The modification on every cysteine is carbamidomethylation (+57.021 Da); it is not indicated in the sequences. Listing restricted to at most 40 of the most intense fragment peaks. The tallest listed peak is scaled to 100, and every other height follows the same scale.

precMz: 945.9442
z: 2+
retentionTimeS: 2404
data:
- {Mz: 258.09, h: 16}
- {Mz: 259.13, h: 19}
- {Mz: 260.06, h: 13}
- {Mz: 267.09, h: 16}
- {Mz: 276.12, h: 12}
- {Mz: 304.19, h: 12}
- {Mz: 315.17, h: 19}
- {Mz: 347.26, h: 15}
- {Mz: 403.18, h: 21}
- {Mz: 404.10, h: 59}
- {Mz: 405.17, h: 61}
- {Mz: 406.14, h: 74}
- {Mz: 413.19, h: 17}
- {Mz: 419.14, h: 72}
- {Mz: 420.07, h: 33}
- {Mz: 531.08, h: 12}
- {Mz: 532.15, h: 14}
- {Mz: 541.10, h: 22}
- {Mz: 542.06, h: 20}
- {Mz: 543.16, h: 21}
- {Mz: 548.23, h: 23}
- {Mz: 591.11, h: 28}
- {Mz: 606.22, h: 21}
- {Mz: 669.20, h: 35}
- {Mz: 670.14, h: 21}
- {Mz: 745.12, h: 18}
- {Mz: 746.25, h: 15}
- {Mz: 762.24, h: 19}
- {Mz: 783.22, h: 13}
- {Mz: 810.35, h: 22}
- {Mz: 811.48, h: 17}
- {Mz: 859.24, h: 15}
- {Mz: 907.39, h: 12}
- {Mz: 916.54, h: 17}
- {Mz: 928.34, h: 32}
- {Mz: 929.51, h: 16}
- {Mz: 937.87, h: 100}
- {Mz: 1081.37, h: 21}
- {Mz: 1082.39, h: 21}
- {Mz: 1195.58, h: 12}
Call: RFDEVYPWEHELDR
Estimated probability: 99%
Runners-up: none found
Modified residues: none
Calculated mass: 1889.8697 Da
Precursor mass error: +2.2 ppm
Intensity explained: 35%
Backbone bonds with an ion: 8 of 13
Measured neutral mass: 1889.874 Da
Stretches of unproven order: R1-F2, V5-Y6, W8-E9, L12-R14
Assigned peaks:
y3+	403.18
y4+	532.15
y5+	669.20
y8+	1081.37
b2+	304.19
b3+	419.14
b4+	548.23
b6+	810.35
b7+	907.39
b4-NH3+	531.08
a2+	276.12
prec-NH3++	937.87

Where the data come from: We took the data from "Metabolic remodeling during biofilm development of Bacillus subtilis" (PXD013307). The sample under study is from Bacillus subtilis subsp. subtilis NCIB 3610 = ATCC 6051 = DSM 10. Sample details: strain: NCIB 3610; material: pellicle biofilm cells; time: 32 h. The proteins had been digested by trypsin. Fragmented by HCD. Fragment tolerance: 0.5 m/z.